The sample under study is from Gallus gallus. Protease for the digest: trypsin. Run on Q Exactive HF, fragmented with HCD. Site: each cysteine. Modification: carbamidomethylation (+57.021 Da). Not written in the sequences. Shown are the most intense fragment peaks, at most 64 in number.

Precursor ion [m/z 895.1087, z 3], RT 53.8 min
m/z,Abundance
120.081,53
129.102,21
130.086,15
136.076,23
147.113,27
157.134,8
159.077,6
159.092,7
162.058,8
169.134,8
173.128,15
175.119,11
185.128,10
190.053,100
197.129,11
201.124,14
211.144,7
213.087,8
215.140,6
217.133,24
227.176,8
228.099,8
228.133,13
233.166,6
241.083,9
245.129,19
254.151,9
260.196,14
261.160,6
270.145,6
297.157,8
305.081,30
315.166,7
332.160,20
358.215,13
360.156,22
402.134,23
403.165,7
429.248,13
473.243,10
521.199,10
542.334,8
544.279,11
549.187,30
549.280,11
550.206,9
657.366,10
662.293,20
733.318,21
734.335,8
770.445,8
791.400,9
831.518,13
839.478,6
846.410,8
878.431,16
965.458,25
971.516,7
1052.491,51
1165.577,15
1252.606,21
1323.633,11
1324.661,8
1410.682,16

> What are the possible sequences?
* (ac)-M(ox)DPFLALLNSLSASLSSSELCELK [high, 99%]

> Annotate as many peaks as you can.
147.113 is y(1), 260.196 is y(2), 549.280 is y(4), 791.400 is y(6), 878.431 is y(7), 965.458 is y(8), 1052.491 is y(9), 1165.577 is y(10), 1252.606 is y(11), 1323.633 is y(12), 1410.682 is y(13), 190.053 is b(1), 305.081 is b(2), 402.134 is b(3), 662.293 is b(5), 733.318 is b(6), 846.410 is b(7), 129.102 is y(1)-H2O, 130.086 is y(1)-NH3, 241.083 is b(2)-CH4SO, 162.058 is a(1), 157.134 is LA-CO internal, 159.077 is SA internal, 173.128 is SL-CO internal, 185.128 is LA internal, 201.124 is SL internal, 213.087 is DP internal, 217.133 is PF-CO internal, 227.176 is LL internal, 228.133 is LN internal, 233.166 is FL-CO internal, 245.129 is PF internal, 261.160 is FL internal, 297.157 is LNS-H2O internal, 315.166 is LNS internal, 358.215 is PFL internal, 360.156 is DPF internal, 403.165 is ELC internal, 429.248 is PFLA internal, 542.334 is PFLAL internal, 120.081 is Imm-F

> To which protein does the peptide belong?
FAS-associated death domain protein (FADD, F1NKQ7), residues 1 to 24.

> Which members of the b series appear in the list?
b1, b2, b3, b5, b6 and b7.

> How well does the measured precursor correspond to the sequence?
Taking 895.1117 as the calculated m/z, the error equals -3.3 ppm.

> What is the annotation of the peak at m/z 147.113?
The signal at m/z 147.113 is annotated y(1): the last residue (K), charge 1+.